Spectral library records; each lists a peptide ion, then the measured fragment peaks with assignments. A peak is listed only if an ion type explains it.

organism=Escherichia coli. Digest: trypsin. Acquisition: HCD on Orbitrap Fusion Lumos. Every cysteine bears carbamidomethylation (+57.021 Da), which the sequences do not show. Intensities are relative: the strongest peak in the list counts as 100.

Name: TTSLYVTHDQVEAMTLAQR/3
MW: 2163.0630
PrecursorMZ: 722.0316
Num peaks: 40
175.108 32 a2
175.119 8 y1
203.103 34 b2
272.125 18 b3-H2O
303.178 10 y2
374.216 35 y3
385.209 12 b4-H2O
487.301 25 y4
573.777 14 b10++
588.348 41 y5
623.311 13 b11++
678.826 7 b12-H2O++
687.833 22 b12++
699.845 9 y12++
700.348 10 y12++ isotope
714.346 7 b13-H2O++
716.028 27 precursor-H2O+++
716.361 48 precursor-NH3+++
719.390 38 y6
750.370 17 y13++
790.427 46 y7
799.904 21 y14++
830.390 10 b15-H2O++
839.397 9 b15++
839.897 14 b15++ isotope
872.930 7 y15-NH3++
873.431 9 y15-NH3++ isotope
881.436 59 y15++
886.933 10 b16-H2O++
895.936 8 b16++
919.469 45 y8
937.979 14 y16++
938.480 28 y16++ isotope
972.989 11 y17-NH3++
981.494 100 y17++
1018.539 15 y9
1146.544 14 b10
1245.614 12 b11
1261.625 10 y11
1398.684 6 y12
Confidence: 99%

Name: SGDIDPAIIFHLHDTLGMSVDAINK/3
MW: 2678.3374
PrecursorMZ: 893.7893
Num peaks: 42
169.098 3 internal PA
201.124 7 internal DI-CO
229.119 5 internal DI
260.089 46 b3
261.157 11 y2
344.147 4 internal DID
345.178 18 a4
373.173 12 b4
445.279 9 y4
460.206 4 a5
470.190 5 b5-H2O
488.201 28 b5
560.310 3 y5
656.291 5 b7
679.394 3 internal PAIIFH
746.408 7 y7
769.376 9 b8
816.908 4 b15++
825.920 6 y15++
873.450 5 b16++
877.448 4 y8
887.786 5 precursor-H2O+++
888.120 11 precursor-NH3+++
899.454 13 y16++
934.469 13 y9
955.996 20 y17++
967.479 4 b18++
1012.539 9 y18++
1047.554 3 y10
1048.058 8 y19++
1087.579 4 y20-H2O++
1088.075 5 y20-NH3++
1096.583 100 y20++
1118.043 3 b21++
1145.590 3 y21-NH3++
1148.601 7 y11
1153.563 4 b22++
1154.096 47 y21++
1210.633 5 y22++
1263.630 6 y12
1400.684 8 y13
1650.833 5 y15
Confidence: 99%

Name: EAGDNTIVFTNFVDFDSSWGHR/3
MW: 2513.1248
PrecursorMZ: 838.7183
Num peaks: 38
173.092 30 a2
175.119 16 y1
183.077 24 b2-H2O
201.087 12 b2
355.126 18 b4-H2O
363.167 13 internal FTN
369.200 21 y3
469.169 14 b5-H2O
555.280 13 y4
570.217 80 b6-H2O
588.228 12 b6
683.302 22 b7-H2O
701.312 18 b7
729.345 34 y6
733.828 13 y12++
734.330 24 y12++ isotope
782.370 16 b8-H2O
784.353 26 y13++
784.853 49 y13++ isotope
833.049 61 precursor-NH3+++
844.372 32 y7
857.886 60 y14++
898.915 22 y15-NH3++
907.421 82 y15++
963.962 35 y16++
991.440 39 y8
992.443 40 y8 isotope
1014.487 11 y17++
1106.467 88 y9
1107.471 100 y9 isotope
1205.536 49 y10
1206.539 61 y10 isotope
1352.604 18 y11
1353.608 18 y11 isotope
1466.647 12 y12
1467.653 16 y12 isotope
1567.698 13 y13
1568.698 19 y13 isotope
Confidence: 99%